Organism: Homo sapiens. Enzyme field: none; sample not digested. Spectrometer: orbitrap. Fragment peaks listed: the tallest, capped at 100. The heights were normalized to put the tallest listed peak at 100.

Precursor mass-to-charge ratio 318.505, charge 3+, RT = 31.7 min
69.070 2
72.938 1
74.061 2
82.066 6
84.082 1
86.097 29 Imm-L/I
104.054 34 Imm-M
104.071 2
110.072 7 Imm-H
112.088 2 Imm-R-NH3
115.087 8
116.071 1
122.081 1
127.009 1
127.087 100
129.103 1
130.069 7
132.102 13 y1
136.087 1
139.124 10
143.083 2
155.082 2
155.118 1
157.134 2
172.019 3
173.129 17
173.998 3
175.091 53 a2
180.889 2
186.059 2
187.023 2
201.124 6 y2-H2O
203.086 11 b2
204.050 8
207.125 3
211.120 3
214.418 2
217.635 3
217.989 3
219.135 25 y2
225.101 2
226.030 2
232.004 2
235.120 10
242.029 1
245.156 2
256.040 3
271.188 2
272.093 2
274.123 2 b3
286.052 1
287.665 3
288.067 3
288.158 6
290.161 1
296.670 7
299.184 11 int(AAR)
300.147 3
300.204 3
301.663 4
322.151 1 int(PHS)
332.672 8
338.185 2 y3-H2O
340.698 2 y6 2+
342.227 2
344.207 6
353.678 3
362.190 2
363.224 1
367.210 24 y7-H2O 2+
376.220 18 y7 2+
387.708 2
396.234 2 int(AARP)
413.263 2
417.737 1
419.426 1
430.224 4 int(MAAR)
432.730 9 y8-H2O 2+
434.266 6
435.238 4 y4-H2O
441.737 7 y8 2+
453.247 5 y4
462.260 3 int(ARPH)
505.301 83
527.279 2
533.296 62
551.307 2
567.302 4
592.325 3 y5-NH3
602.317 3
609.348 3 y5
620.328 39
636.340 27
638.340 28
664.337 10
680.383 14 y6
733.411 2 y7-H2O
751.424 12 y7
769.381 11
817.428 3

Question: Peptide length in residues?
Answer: Peptide length = 9 residues.

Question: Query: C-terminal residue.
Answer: Leucine or isoleucine (L/I)

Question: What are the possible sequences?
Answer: AMAARPHSI
Assignment confidence: 99%

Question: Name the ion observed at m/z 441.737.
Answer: The m/z 441.737 peak is y8 2+, meaning the last 8 residues (MAARPHSI), charge 2+.

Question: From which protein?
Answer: Heterogeneous nuclear ribonucleoproteins A2/B1 (HNRNPA2B1, P22626), residues 78 to 86.

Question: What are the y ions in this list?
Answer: y1, y2, y4, y5, y6, y7 and y8.

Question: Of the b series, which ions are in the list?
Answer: b2 and b3.